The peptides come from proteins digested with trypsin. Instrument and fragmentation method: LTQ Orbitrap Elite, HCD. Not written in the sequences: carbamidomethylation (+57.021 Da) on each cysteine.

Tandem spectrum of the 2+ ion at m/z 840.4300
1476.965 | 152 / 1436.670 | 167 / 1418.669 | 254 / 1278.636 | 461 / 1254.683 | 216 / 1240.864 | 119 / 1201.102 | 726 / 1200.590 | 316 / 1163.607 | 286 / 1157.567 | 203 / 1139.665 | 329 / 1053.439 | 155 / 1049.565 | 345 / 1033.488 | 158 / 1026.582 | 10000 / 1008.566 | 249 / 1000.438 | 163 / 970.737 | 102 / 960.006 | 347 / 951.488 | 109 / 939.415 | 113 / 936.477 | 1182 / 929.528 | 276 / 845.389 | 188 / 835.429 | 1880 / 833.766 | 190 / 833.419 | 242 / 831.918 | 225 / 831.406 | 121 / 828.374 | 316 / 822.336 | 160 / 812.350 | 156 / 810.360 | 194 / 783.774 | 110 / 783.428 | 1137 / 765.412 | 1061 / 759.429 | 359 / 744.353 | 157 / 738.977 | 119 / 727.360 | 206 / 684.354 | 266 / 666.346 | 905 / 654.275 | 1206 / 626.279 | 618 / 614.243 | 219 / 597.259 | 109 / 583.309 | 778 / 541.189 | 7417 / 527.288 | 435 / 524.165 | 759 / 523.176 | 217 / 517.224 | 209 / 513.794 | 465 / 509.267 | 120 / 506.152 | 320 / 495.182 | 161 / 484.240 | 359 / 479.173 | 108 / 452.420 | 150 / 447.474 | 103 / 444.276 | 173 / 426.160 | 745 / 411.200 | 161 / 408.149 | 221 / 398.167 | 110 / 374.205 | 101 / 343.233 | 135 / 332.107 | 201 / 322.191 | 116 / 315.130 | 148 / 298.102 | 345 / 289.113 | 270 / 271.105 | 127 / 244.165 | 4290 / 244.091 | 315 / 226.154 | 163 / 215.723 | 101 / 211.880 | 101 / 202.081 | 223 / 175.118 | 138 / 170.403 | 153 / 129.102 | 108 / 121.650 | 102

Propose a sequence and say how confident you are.
[Gln->pyro-Glu]-QGEQDIPGLTDVTVPK
How sure: near certain

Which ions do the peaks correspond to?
{"129.102": "y1-H2O", "226.154": "y2-H2O", "244.091": "int. QD", "244.165": "y2", "298.102": "b3", "315.130": "int. GEQ", "343.233": "y3", "398.167": "a4", "408.149": "b4-H2O", "426.160": "b4", "444.276": "y4", "484.240": "int. PGLTD", "513.794": "y10^2", "523.176": "b5-H2O", "524.165": "b5-NH3", "541.189": "b5", "583.309": "int. PGLTDV", "626.279": "a6", "654.275": "b6", "759.429": "y7", "831.918": "precursor-NH3^2", "929.528": "y9", "1008.566": "y10-H2O", "1026.582": "y10", "1139.665": "y11", "1254.683": "y12", "1418.669": "b14-H2O"}

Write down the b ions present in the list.
b3, b4, b5 and b6.